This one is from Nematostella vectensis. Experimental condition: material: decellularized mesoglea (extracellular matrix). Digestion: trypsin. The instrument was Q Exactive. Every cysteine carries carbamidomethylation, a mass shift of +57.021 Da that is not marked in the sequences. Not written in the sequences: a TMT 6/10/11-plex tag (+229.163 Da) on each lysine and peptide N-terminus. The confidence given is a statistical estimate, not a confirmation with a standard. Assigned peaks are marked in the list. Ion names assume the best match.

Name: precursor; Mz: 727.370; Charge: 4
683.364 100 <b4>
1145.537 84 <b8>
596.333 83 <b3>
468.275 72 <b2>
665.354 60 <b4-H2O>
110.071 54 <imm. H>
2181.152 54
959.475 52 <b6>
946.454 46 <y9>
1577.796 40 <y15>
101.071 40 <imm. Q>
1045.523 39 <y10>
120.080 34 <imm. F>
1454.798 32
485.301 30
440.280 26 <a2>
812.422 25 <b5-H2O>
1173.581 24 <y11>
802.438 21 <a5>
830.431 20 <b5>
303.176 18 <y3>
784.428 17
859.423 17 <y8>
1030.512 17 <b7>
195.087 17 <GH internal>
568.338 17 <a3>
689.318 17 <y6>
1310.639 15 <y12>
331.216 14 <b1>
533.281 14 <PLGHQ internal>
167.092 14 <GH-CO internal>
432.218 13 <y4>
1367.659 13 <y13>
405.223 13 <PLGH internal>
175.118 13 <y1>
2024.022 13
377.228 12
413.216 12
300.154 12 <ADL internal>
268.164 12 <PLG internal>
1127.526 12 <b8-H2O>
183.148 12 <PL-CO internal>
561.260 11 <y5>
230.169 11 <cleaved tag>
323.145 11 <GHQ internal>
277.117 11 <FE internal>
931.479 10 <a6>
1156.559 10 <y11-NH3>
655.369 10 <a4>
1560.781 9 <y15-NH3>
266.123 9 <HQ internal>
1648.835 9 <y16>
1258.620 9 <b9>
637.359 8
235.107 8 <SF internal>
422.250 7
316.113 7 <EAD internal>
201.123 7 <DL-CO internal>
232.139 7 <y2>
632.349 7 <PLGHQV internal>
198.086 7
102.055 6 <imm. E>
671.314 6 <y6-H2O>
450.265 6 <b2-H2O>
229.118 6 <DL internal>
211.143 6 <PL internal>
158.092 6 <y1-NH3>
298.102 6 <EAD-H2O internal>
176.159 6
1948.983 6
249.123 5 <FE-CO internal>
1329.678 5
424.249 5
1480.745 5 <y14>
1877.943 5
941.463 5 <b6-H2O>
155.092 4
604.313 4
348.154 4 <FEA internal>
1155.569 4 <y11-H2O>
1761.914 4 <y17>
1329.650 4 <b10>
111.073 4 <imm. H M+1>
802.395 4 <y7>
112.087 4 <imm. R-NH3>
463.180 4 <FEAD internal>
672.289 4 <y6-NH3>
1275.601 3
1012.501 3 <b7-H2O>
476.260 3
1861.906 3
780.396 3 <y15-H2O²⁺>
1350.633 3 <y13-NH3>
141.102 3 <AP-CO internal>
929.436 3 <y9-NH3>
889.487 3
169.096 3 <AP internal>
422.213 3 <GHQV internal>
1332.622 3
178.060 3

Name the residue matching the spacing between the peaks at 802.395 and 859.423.
The interval measures 57.028 and matches glycine (G), residue mass 57.021.

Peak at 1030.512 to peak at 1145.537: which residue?
The residue mass of aspartate (D) is 115.027, which matches the gap of 115.025.

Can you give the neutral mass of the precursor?
2905.451 Da = 4 × (m/z − 1.00728).

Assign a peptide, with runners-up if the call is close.
* THQSFEADLAPLGHQVSGIQEEAGR, probability 0.99

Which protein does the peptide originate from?
Spectrin beta chain (NEMVEDRAFT_v1g165235, A7S1C0), residues 1825 to 1849.